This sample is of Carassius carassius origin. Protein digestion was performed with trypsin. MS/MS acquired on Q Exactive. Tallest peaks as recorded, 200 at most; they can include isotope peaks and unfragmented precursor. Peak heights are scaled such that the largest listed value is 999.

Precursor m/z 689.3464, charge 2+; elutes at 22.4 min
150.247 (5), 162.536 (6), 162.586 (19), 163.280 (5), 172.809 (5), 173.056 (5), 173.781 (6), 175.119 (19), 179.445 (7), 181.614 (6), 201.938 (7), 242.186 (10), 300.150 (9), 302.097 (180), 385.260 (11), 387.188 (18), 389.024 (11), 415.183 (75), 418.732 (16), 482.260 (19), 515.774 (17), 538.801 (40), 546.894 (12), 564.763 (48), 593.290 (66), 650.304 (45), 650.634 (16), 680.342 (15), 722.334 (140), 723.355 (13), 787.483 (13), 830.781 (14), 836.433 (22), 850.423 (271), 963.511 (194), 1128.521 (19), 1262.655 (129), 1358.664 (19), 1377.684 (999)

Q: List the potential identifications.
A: DGEIIKESTTER - confident

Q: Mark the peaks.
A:
1377.684: parent
850.423: y7
963.511: y8
302.097: b3
722.334: y6
1262.655: y11
415.183: b4
593.290: y5
538.801: y9^2
482.260: y8^2
175.119: y1
387.188: a4
680.342: parent-H2O^2
242.186: internal IK
173.056: b2

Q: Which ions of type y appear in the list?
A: y1, y5, y6, y7, y8, y9 and y11.

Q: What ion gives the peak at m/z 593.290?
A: Identity of m/z 593.290: y5 - the last 5 residues (STTER), charge 1+.